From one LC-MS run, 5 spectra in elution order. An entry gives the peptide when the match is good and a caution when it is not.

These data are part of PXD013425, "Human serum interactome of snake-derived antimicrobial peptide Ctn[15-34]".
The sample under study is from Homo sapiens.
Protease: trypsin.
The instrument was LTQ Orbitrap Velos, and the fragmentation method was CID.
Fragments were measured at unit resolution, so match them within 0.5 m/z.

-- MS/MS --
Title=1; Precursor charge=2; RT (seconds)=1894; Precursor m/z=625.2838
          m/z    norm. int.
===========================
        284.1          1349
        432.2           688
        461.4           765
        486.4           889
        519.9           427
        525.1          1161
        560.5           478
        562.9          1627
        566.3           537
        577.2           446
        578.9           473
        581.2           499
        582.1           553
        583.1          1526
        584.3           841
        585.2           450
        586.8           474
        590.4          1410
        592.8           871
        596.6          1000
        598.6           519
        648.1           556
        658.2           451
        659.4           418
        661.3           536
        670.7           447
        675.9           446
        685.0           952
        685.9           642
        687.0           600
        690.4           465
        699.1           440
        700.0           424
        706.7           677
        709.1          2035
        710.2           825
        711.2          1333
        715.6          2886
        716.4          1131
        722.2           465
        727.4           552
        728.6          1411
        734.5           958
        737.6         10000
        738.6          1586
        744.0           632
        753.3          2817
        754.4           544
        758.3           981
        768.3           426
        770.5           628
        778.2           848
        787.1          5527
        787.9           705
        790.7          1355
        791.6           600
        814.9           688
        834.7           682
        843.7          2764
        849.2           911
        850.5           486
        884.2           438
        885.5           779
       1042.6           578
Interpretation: no peptide assigned

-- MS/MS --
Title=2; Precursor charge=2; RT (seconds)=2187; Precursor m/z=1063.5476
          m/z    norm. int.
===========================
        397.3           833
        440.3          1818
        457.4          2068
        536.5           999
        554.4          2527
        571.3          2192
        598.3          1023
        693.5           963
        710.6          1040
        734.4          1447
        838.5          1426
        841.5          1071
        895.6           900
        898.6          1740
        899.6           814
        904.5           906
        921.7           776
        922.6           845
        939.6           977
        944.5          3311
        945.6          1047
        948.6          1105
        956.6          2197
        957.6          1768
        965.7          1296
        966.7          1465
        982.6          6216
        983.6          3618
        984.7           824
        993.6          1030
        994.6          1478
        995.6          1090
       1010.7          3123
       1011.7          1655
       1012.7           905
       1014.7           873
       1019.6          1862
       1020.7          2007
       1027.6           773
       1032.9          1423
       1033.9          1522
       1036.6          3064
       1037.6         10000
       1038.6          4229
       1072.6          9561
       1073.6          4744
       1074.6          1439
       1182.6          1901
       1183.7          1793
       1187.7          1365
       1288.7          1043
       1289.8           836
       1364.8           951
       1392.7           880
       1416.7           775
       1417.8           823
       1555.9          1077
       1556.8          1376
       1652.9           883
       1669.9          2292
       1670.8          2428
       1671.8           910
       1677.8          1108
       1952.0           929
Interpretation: unassigned

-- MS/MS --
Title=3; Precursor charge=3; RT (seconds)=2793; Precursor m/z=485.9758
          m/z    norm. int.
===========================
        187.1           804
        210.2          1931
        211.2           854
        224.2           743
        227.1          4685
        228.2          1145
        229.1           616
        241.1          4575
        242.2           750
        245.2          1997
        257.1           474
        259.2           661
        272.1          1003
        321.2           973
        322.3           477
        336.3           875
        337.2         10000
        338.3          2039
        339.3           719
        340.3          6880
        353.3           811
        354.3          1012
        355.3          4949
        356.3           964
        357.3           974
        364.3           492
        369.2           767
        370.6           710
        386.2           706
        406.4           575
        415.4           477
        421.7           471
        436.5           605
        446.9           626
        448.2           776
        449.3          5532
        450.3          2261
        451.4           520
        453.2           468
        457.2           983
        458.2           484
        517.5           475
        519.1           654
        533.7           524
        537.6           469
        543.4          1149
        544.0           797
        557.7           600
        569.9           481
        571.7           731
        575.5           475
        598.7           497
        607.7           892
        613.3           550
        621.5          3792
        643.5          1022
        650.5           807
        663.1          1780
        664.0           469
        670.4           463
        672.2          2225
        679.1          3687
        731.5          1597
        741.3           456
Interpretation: not identified

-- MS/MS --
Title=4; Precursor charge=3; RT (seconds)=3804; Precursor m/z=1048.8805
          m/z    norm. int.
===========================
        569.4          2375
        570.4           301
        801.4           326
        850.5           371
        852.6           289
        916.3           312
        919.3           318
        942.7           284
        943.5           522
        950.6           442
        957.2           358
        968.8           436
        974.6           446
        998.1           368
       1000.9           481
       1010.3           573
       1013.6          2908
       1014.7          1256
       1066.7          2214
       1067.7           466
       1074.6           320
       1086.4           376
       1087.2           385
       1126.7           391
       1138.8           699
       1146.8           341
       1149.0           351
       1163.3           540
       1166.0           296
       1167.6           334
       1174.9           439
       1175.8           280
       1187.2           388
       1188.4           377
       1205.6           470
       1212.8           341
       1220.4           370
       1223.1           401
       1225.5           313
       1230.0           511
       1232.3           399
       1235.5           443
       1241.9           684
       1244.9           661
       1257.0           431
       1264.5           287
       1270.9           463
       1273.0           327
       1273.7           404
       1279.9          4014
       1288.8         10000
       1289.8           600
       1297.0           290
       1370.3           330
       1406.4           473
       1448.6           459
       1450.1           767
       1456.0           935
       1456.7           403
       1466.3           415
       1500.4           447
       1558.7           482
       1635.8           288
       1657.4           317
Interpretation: no reliable match

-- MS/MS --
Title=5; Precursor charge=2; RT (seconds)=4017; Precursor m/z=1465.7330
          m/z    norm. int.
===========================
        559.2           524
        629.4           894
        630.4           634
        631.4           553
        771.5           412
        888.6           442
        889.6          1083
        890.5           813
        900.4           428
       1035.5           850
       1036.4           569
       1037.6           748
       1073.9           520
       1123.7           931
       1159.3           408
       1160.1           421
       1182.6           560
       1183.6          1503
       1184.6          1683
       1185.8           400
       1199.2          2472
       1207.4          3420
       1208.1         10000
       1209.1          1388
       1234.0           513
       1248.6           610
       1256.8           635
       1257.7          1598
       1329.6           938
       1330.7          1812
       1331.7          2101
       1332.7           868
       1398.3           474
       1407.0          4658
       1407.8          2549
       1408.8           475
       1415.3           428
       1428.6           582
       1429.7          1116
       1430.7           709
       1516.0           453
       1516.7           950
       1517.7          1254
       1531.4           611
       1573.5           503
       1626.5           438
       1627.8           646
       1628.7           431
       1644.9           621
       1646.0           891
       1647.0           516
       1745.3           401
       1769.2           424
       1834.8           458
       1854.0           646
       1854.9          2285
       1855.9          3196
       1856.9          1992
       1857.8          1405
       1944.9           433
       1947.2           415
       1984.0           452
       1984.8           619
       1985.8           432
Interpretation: none found